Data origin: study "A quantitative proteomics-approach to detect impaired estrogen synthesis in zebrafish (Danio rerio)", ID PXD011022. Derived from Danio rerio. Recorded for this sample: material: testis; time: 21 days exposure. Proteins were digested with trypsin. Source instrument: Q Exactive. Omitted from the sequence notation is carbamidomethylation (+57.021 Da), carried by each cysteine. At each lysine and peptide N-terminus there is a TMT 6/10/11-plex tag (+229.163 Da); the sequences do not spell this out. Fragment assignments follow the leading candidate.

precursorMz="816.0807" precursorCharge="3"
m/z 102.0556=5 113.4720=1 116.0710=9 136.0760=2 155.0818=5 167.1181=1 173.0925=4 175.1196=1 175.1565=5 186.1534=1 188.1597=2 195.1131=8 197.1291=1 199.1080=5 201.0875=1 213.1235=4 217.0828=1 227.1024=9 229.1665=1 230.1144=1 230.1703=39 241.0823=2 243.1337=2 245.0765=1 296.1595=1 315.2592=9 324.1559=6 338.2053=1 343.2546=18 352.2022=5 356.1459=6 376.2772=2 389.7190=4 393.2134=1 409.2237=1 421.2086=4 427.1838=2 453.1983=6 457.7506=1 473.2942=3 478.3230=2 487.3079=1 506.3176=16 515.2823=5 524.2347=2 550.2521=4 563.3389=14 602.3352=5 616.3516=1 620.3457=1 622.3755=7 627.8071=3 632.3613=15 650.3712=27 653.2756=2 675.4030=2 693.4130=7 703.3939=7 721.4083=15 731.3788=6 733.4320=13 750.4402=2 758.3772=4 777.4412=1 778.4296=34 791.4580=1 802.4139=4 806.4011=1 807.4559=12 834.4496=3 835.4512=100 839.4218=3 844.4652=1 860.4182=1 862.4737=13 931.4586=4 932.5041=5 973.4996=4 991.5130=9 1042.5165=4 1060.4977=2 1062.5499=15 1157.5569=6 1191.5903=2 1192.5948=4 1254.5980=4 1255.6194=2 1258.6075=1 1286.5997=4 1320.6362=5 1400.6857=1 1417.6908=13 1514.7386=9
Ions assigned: y4 733.43, y5 +E 862.47, y6 +E 991.51, y7 +A 1062.55, y8 +E 1191.59, y9 +E 1320.64, y10 +P 1417.69, y11 +P 1514.74, y12^2 +P 806.40, b1 +L 343.25, b2 +Y 506.32, b3 +G 563.34, b4 +S 650.37, b5 +A 721.41, b6 +G 778.43, b7 +G 835.45, b8 +P 932.50, y2-H2O 243.13, y5-H2O 844.47, y6-H2O 973.50, b4-H2O 632.36, b5-H2O 703.39, a1 315.26, a2 478.32, a4 622.38, a5 693.41, a6 750.44, a7 807.46, GP internal 155.08, PP-CO internal 167.12, EA-CO internal 173.09, PP internal 195.11, PE-CO internal 199.11, EA internal 201.09, DE-CO internal 217.08, PE internal 227.10, DE internal 245.08, PPE internal 324.16, PEE internal 356.15, PPPE internal 421.21, PEEA internal 427.18, PPEE internal 453.20, KD internal 473.29, EK internal 487.31, PPEEA internal 524.23, PPPEE internal 550.25, EKD internal 602.34, EEK internal 616.35, PPEEAE internal 653.28, EEKD internal 731.38, immonium E 102.06, immonium Y 136.08, intact tag 230.17
Potential peptides:
  LYGSAGGPPPEEAEEKDEL - 99%
Modifications: only the fixed ones
Elemental formula: C102[13C]8H170N22[15N]2O38
Calculated mass: 2445.2317 Da
Precursor mass error: -4.7 ppm
Explained intensity: 82%
Protein match: Endoplasmic reticulum chaperone BIP (hspa5, Q7SZD3)
Taxon: Danio rerio
Observed mass: 2445.220 Da
Stretches of unproven order: K16-L19